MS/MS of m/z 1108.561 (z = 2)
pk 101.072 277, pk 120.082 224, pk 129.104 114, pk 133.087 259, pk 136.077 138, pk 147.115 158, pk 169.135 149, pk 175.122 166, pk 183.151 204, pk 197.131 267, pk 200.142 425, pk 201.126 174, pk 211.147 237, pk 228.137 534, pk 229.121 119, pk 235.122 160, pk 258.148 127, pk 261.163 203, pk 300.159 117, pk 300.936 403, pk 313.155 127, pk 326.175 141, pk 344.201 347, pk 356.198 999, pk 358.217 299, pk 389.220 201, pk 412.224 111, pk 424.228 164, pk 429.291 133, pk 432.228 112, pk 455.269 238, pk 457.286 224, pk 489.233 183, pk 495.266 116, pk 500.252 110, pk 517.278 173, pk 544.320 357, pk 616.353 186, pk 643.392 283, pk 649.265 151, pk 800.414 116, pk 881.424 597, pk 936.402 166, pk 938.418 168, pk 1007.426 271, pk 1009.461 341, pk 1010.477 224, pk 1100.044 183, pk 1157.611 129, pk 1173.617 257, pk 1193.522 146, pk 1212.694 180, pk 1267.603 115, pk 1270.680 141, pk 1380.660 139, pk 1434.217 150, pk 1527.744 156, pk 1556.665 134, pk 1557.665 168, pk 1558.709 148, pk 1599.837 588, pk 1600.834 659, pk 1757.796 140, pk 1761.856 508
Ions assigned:
101.072	Imm-Q
120.082	Imm-F
129.104	y1-H2O
147.115	y1
200.142	a2
228.137	b2
258.148	y2-NH3
356.198	b3
389.220	y3
455.269	b4
500.252	y4-NH3
517.278	y4
616.353	y5
881.424	y14²⁺
1100.044	precursor-NH3²⁺
1267.603	y10
1380.660	y11
1527.744	y12
1761.856	y14
Peptide matches:
  NIQVPHFLEEMFDVQNQK [99%]
Modifications: none
Chemical formula: C99H150N26O30S
Calculated mass: 2215.0732 Da
Bonds covered: 10 of 17
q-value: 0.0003

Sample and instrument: The sample: material: bacterial cells; medium: meat simulation medium; time: exponential growth phase. Digestion of the proteins employed trypsin. Peptides were fragmented with HCD and the spectra were recorded on Q Exactive HF-X.